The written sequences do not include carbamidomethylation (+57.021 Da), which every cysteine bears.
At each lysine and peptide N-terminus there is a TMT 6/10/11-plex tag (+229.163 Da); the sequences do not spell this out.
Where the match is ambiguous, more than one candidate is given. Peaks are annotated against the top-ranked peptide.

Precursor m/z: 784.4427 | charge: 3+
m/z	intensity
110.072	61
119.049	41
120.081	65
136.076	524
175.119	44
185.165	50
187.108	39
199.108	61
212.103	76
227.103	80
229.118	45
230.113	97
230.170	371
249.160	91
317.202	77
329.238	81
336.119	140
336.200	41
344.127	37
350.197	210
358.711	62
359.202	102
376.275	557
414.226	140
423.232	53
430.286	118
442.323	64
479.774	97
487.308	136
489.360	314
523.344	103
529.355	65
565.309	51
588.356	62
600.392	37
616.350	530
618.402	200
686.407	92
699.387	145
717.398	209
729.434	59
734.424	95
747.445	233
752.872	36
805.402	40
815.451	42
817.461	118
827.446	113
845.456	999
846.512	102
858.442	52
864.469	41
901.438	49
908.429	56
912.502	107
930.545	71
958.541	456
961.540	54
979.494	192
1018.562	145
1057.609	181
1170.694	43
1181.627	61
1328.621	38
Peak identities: b6 at 845.456; y1 at 376.275; b4 at 616.350; immonium Y at 136.076; b7 at 958.541; intact tag at 230.170; y2 at 489.360; y4 at 747.445; b5 at 717.398; y3 at 618.402; b8 at 1057.609; y7 at 1018.562; b5-H2O at 699.387; int YGD at 336.119; b3 at 487.308; a6 at 817.461; b2 at 430.286; b6-H2O at 827.446; y5 at 846.512; int TQ at 230.113; b1 at 317.202; int TQ-H2O at 212.103; a7 at 930.545; a4 at 588.356; y8 at 1181.627; y4-H2O at 729.434; y6 at 961.540; int VE at 229.118; b9 at 1170.694; y3-H2O at 600.392
Candidate: SLGETQLVLYGDVEELK (secure)
Mass error: +1.1 ppm
Share of listed intensity explained: 72%
Backbone bonds with an ion: 16 of 16
Protein's organism: Homo sapiens
Neutral mass: 2350.306 Da
Stretches of unproven order: none

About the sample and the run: The sample was sourced from Homo sapiens. Experimental condition: run type: fraction series; material: cells; fraction: 4. Protease: trypsin. Tandem mass spectra were obtained on Q Exactive HF by means of HCD fragmentation.